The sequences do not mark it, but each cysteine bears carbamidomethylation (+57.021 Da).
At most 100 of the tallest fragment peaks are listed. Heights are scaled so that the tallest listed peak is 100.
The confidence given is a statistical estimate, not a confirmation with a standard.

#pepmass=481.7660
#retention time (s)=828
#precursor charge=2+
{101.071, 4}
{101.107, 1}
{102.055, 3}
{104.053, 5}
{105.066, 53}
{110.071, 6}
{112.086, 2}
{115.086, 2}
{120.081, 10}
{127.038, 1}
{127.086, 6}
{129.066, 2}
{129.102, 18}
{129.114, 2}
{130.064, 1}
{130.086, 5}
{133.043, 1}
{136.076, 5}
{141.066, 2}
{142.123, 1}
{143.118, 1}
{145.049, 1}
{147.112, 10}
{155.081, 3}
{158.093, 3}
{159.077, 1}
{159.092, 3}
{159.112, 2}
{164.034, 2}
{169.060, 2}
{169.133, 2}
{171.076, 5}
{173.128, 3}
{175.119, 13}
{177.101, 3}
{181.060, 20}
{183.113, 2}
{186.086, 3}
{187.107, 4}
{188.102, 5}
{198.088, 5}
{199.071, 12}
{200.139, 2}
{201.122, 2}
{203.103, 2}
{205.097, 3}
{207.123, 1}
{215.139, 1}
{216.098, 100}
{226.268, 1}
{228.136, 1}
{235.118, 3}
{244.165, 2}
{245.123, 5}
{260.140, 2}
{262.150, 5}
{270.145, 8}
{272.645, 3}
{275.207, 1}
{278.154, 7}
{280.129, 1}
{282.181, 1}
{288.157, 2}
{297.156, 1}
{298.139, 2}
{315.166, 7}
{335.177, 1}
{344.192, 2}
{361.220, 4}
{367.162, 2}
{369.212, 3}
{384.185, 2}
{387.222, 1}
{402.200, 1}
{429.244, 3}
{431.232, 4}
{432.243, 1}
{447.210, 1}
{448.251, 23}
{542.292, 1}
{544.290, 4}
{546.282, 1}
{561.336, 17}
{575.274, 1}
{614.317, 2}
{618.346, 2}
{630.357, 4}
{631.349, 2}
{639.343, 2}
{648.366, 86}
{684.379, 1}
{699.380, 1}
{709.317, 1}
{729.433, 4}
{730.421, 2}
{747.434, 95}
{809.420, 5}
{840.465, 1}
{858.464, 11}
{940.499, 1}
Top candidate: SQVSLSVRS
ID confidence: 0.99
Intensity explained: 61%; Cleavages seen: 7 of 8; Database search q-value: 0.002; Observed mass: 961.517 Da
Labelled peaks: 262.150 y2, 361.220 y3, 448.251 y4, 561.336 y5, 648.366 y6, 747.434 y7, 216.098 b2, 315.166 b3, 402.200 b4, 429.244 b8(2+), 245.123 y2-17, 344.192 y3-17, 630.357 y6-18, 858.464 y8-17, 198.088 b2-18, 199.071 b2-17, 297.156 b3-18, 298.139 b3-17, 384.185 b4-18, 188.102 a2, 159.112 VS-28 internal, 173.128 SL-28 internal, 183.113 SL-18 internal, 187.107 VS internal, 200.139 QV-28 internal, 201.122 SL internal, 228.136 QV internal, 270.145 SLS-18 internal, 288.157 SLS internal, 387.222 VSLS internal, 101.071 Q immonium, 112.086 R-17 immonium, 129.114 R immonium

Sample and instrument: Proteins were cut into peptides with trypsin. Recorded on Orbitrap Exploris 480.